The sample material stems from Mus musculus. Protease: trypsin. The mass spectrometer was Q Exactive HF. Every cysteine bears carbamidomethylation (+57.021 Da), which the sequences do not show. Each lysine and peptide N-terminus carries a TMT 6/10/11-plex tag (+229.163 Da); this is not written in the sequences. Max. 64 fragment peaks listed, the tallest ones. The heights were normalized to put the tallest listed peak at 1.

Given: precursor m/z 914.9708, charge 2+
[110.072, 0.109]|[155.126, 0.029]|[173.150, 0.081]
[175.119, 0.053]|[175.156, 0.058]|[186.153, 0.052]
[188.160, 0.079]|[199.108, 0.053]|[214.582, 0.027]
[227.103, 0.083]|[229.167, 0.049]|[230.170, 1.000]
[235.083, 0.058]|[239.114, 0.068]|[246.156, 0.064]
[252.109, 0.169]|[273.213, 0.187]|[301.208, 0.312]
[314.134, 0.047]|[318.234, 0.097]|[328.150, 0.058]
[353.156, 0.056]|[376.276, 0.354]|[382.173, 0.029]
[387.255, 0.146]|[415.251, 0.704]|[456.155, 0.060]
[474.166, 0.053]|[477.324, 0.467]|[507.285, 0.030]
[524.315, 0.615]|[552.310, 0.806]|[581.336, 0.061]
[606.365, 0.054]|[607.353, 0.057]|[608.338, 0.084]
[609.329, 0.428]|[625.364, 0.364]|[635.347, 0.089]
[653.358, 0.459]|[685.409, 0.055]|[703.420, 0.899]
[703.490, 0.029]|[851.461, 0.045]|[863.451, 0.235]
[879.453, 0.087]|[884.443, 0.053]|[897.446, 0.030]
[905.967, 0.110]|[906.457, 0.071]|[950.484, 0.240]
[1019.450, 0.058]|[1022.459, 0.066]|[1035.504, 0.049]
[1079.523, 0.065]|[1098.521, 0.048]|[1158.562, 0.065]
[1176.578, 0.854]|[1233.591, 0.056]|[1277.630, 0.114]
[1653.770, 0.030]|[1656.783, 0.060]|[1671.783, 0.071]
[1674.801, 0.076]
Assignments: 230.17 -> intact tag, 703.42 -> y4+, 1176.58 -> y8+, 552.31 -> b3+, 415.25 -> b2+, 524.32 -> a3+, 477.32 -> y2+, 653.36 -> b4+, 625.36 -> a4+, 376.28 -> y1+, 301.21 -> b1+, 950.48 -> y6+, 863.45 -> y5+, 273.21 -> a1+, 252.11 -> int. NH, 387.26 -> a2+, 1277.63 -> y9+, 905.97 -> p-H2O++, 110.07 -> Imm-H, 635.35 -> b4-H2O+, 879.45 -> b6+, 227.10 -> int. PE, 906.46 -> p-NH3++, 239.11 -> int. HT, 1079.52 -> y7+, 1158.56 -> y8-H2O+, 328.15 -> int. TPE, 353.16 -> int. NHT, 685.41 -> y4-H2O+, 606.37 -> y3+, 474.17 -> int. PESC, 199.11 -> int. TP, 314.13 -> int. PES, 851.46 -> a6+
Ranked matches: {"ANHTPESCPETK": "almost certain"}
Mods: only the fixed ones | Mass error: +4.3 ppm | Explained intensity: 82% | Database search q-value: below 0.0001 | Source protein: Titin (Ttn, A2ASS6) | Taxon: Mus musculus | Order not shown by the fragments: none